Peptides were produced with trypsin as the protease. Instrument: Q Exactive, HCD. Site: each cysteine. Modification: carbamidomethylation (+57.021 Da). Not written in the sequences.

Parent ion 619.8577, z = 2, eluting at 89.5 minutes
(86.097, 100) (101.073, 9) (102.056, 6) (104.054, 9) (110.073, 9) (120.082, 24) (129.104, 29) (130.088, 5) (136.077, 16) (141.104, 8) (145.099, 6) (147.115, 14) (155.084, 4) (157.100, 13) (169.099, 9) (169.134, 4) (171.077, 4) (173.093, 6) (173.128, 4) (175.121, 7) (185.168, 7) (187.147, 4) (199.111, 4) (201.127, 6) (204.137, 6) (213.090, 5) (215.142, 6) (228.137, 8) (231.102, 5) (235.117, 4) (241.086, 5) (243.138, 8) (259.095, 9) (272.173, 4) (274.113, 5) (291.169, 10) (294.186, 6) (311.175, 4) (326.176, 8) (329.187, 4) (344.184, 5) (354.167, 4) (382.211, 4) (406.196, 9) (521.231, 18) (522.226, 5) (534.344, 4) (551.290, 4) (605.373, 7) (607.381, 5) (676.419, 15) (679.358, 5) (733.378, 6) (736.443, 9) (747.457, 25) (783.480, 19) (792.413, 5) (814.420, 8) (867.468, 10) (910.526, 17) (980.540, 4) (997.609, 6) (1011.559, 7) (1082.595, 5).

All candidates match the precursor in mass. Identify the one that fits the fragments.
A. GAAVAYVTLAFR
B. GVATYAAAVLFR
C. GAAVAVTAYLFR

B

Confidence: very strong
Ions assigned: 86.10 = Imm-L/I | 120.08 = Imm-F | 129.10 = a2+ | 136.08 = Imm-Y | 145.10 = int. AT-CO | 155.08 = int. AT-H2O | 157.10 = b2+ | 173.09 = int. AT | 175.12 = y1+ | 228.14 = b3+ | 311.18 = b4-H2O+ | 329.19 = b4+ | 534.34 = y4+ | 605.37 = y5+ | 676.42 = y6+ | 747.46 = y7+ | 910.53 = y8+ | 1011.56 = y9+ | 1082.60 = y10+